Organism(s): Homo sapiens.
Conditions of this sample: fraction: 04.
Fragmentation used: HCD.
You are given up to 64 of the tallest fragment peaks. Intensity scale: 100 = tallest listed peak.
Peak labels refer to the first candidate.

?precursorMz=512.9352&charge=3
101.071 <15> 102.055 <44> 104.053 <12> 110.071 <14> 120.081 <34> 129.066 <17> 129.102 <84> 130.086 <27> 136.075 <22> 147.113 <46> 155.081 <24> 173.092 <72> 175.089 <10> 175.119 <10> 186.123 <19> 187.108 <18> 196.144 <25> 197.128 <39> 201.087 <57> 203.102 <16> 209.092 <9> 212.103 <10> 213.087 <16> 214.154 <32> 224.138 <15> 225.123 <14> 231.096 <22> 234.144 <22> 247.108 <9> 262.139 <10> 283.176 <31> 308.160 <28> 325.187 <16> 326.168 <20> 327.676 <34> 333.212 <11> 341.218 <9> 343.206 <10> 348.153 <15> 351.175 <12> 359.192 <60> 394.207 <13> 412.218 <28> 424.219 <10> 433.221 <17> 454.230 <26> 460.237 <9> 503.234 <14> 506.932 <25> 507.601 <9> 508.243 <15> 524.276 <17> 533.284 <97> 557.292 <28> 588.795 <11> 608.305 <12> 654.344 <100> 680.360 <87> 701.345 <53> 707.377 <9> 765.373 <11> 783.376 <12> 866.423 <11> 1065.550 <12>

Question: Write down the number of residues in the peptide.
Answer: Its length is 14 residues.

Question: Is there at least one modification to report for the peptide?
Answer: Negative.

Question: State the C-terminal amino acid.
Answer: Lysine (K).

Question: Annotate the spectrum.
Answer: 147.113 -> y1 +K; 262.139 -> y2 +D; 359.192 -> y3 +P; 460.237 -> y4 +T; 557.292 -> y5 +P; 654.344 -> y6 +P; 327.676 -> y6^2+; 1065.550 -> y10; 533.284 -> y10^2+; 129.102 -> y1-H2O; 130.086 -> y1-NH3; 765.373 -> y7-H2O; 524.276 -> y10-H2O^2+; 588.795 -> y11-H2O^2+; 224.138 -> b2-H2O; 225.123 -> b2-NH3; 325.187 -> b3-H2O; 326.168 -> b3-NH3; 454.230 -> b4-H2O; 608.305 -> b6-H2O; 866.423 -> b8-NH3; 433.221 -> b8-H2O^2+; 101.071 -> a1; 214.154 -> a2; 506.932 -> precursor-H2O^3+; 155.081 -> int PG; 186.123 -> int GK; 203.102 -> int TE-CO; 213.087 -> int PD; 231.096 -> int TE; 283.176 -> int PGK; 412.218 -> int EPGK; 508.243 -> int PPTPD; 102.055 -> imm E

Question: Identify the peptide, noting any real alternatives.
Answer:
#1 QLTEPGKEPPTPDK (0.99)

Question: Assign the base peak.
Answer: The ion at m/z 654.344 is y6, corresponding to the last 6 residues (PPTPDK), charge 1+.